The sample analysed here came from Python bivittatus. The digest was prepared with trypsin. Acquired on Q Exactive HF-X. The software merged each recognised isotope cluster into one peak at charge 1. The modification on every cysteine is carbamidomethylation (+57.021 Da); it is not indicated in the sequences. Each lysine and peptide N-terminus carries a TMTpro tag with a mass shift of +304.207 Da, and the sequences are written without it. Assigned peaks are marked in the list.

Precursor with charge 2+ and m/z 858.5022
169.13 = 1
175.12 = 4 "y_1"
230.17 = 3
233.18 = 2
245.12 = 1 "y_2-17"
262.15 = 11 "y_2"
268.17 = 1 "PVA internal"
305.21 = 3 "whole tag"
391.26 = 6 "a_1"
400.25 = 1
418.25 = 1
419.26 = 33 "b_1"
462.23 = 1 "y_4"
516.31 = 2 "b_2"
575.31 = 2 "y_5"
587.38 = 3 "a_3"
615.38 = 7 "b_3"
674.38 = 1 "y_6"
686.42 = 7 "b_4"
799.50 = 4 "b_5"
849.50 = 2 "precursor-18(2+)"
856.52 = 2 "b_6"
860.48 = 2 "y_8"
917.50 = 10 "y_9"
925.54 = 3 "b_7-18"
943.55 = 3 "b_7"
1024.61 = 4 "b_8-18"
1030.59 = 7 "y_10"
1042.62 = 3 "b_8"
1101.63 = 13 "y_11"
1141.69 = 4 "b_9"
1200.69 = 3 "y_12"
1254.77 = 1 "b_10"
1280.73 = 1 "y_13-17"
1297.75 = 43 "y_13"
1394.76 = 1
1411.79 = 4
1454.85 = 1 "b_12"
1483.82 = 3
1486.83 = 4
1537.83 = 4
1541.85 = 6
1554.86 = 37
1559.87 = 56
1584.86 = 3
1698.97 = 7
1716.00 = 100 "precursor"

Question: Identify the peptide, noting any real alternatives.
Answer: NPVALGSVVLAESR, confident

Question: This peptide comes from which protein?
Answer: Acyl-coenzyme A thioesterase THEM4 (THEM4, A0A9F2N6E3), residues 183 to 196.

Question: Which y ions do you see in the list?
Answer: y1, y2, y4, y5, y6, y8, y9, y10, y11, y12 and y13.

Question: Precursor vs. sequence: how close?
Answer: From the calculated m/z, 858.5024, an error of -0.2 ppm follows.

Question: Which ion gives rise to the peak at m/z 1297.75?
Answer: m/z 1297.75 is identified as y_13, representing the last 13 residues (PVALGSVVLAESR), charge 1+.